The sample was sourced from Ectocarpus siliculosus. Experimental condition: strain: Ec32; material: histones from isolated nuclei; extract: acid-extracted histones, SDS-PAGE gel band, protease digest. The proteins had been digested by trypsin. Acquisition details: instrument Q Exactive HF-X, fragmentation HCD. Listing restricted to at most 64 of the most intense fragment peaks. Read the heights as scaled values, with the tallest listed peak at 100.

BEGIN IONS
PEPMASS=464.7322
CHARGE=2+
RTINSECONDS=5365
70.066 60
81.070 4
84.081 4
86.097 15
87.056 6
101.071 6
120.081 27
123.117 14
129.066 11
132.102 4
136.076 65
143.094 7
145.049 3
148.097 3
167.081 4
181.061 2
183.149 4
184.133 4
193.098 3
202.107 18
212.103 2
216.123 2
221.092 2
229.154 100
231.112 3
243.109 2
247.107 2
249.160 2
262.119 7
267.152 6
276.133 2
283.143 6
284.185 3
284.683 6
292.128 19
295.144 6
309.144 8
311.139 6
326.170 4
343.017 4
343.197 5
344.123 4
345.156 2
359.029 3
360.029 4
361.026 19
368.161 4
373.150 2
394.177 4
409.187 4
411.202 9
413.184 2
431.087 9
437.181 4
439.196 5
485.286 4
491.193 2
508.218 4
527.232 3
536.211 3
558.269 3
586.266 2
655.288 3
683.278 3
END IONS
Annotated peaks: 70.066 (immonium P); 86.097 (immonium L/I); 87.056 (immonium N); 101.071 (a_2+); 120.081 (immonium F); 129.066 (b_2+); 132.102 (y_1+); 136.076 (immonium Y); 193.098 (GY-CO internal); 212.103 (NP internal); 221.092 (GY internal); 229.154 (y_2+); 262.119 (FN internal); 283.143 (YF-CO internal); 292.128 (b_3+); 295.144 (FF internal); 311.139 (YF internal); 326.170 (y_3-NH3+); 343.197 (y_3+); 368.161 (GYF internal); 409.187 (FFN internal); 411.202 (a_4+); 439.196 (b_4+); 558.269 (a_5+); 586.266 (b_5+); 683.278 (b_6-NH3+)
Peptide call: AGYFFNPL [very high]
Modified residues: none
Matched intensity: 68%
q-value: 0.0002
From protein: Light harvesting complex protein (LHCP31, D7FUR2)
Position in protein: 249-256
Measured neutral mass: 927.450 Da